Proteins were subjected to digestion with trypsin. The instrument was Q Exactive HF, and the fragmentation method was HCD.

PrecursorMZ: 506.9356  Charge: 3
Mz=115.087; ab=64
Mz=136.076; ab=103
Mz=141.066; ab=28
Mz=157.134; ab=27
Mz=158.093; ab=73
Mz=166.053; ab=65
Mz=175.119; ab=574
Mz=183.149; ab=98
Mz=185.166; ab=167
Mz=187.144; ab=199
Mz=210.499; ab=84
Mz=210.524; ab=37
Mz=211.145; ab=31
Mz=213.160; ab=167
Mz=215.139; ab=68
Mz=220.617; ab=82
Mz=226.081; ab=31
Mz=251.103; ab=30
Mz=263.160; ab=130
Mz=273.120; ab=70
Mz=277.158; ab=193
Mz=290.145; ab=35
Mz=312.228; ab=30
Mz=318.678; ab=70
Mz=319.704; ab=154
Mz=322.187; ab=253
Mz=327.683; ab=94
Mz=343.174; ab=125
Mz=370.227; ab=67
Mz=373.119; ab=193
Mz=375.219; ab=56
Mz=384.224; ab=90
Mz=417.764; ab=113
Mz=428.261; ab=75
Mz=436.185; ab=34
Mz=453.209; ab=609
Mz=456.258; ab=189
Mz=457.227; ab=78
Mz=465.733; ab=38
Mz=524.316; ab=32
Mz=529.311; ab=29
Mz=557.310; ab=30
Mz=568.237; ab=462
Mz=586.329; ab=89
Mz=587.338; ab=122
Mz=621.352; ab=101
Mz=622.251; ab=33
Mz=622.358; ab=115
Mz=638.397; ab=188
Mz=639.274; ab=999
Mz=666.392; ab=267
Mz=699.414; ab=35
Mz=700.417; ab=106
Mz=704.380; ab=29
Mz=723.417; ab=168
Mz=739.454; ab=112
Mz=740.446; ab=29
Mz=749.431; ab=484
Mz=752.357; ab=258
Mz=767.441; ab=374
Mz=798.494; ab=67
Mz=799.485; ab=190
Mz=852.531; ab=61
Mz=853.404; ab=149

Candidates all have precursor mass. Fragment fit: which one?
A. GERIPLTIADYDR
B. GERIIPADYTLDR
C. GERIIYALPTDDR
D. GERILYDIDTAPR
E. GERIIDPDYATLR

GERIPLTIADYDR, option A. The number of matched b and y ions is 13 for A, 6 for B, 4 for C, 3 for D and 3 for E.

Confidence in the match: 99%
Assigned peaks: immonium Y 136.076, y_1-NH3 158.093, y_1 175.119, int. IP-CO 183.149, int. LT-CO 187.144, int. IP 211.145, int. LT 215.139, y_2-NH3 273.120, b_5^2 277.158, y_2 290.145, b_3 343.174, b_7-H2O^2 375.219, b_7^2 384.224, a_4 428.261, y_3-NH3 436.185, y_3 453.209, b_4 456.258, y_4 568.237, y_5-NH3 622.251, a_6 638.397, y_5 639.274, b_6 666.392, b_7-H2O 749.431, y_6 752.357, b_7 767.441, y_7 853.404
Probably co-isolated: VIVLGSGPIR [z=2] - b_2 213.160, b_3 312.228, y_5 529.311, y_6 586.329, y_7 699.414